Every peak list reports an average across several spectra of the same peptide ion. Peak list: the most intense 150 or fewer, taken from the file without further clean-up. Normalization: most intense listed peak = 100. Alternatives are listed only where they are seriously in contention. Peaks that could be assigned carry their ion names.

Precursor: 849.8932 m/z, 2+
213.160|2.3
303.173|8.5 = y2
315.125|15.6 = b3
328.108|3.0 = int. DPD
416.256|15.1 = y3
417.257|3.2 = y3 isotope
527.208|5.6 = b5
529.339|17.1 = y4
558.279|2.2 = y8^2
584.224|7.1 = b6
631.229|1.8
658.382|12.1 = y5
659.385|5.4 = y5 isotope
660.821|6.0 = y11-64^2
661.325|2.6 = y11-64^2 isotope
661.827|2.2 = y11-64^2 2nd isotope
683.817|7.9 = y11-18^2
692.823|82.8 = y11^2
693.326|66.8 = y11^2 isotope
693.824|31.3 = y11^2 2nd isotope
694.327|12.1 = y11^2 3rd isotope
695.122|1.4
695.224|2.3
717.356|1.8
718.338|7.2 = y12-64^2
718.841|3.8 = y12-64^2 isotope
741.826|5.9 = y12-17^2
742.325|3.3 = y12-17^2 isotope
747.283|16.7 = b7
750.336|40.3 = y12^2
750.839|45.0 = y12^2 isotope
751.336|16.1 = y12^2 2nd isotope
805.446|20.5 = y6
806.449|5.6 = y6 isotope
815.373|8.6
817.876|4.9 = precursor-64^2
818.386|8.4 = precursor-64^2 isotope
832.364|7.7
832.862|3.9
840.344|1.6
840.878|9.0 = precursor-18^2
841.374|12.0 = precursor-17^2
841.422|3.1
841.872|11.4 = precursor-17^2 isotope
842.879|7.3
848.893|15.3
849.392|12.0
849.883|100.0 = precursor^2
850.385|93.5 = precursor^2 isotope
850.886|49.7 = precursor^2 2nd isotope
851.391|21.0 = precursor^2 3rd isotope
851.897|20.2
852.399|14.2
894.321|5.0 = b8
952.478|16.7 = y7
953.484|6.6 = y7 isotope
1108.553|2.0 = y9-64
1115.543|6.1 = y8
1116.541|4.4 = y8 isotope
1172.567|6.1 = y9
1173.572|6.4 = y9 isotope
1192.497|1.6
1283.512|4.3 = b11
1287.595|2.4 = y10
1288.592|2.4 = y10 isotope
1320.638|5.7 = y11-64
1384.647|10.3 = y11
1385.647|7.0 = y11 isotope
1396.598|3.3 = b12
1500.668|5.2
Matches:
* AQDPDGYM(ox)FELIQR, probability 0.99
PTMs: oxidation on M8
Formula: C74H111N19O25S
Calculated monoisotopic mass: 1697.7719 Da

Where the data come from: The sample derives from Zea mays. The experiment used CID for fragmentation.